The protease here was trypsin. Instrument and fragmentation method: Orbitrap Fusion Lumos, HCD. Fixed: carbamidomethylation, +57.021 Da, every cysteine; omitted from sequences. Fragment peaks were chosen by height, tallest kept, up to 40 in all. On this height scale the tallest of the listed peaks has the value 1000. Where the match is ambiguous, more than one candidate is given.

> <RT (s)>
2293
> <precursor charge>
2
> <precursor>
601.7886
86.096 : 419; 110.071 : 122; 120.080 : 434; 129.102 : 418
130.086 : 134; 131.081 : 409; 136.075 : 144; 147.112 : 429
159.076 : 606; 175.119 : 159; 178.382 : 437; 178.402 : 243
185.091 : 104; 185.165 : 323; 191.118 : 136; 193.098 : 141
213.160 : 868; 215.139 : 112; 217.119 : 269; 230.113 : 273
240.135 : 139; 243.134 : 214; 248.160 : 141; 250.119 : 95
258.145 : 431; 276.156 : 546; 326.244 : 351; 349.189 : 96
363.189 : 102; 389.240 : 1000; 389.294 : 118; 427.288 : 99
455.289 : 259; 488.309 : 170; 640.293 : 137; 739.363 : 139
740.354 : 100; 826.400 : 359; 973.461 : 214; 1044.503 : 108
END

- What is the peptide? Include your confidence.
  SAAFSVNYDTK, 0.99

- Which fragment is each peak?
    120.080 imm(F)
  129.102 y1-H2O
  130.086 y1-NH3
  131.081 a2
  136.075 imm(Y)
  147.112 y1
  159.076 b2
  230.113 b3
  248.160 y2
  363.189 y3
  640.293 y5
  739.363 y6
  826.400 y7
  973.461 y8
  1044.503 y9

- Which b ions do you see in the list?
  b2 and b3.